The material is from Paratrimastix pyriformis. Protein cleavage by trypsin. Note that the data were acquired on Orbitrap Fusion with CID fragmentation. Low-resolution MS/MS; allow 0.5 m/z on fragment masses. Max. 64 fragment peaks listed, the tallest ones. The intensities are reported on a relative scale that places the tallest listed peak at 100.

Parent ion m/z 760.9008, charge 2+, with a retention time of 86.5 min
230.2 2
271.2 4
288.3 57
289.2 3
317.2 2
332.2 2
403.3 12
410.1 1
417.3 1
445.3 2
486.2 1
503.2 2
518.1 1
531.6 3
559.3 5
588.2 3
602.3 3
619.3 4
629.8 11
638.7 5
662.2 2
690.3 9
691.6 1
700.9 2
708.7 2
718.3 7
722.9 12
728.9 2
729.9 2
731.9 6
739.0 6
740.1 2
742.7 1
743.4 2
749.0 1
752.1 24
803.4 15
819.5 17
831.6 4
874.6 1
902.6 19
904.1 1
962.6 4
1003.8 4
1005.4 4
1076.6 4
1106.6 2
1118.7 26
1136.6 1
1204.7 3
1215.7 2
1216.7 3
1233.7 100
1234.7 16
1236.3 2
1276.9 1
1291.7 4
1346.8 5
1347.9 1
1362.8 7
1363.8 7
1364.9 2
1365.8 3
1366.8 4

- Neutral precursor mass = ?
  The value is 1519.787 Da, the product of (m/z − 1.00728) and 2.

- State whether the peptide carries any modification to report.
  Yep: a TMT 6/10/11-plex tag on the N-terminus.

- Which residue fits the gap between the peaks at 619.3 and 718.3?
  The spacing of 99.0 matches valine (V), whose residue mass is 99.1.

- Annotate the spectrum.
  288.3 y2, 403.3 y3, 619.3 y5, 718.3 y6, 831.6 y7, 962.6 y8, 1076.6 y9, 1204.7 y10, 317.2 b1, 445.3 b2, 559.3 b3, 690.3 b4, 803.4 b5, 902.6 b6, 1003.8 b7, 1118.7 b8, 1233.7 b9, 1346.8 b10, 271.2 y2-17, 602.3 y5-17, 1215.7 b9-18, 1216.7 b9-17, 752.1 precursor-18^2, 1234.7 b9 iso1, 1347.9 b10 iso1

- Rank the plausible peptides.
  - [TMT6plex]-SQNMLVTDDLR: near certain, 99%

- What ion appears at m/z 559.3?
  The identity of the m/z 559.3 peak is b3: the first 3 residues (SQN), charge 1+.

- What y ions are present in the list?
  y2, y3, y5, y6, y7, y8, y9 and y10.

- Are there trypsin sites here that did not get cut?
  It has none.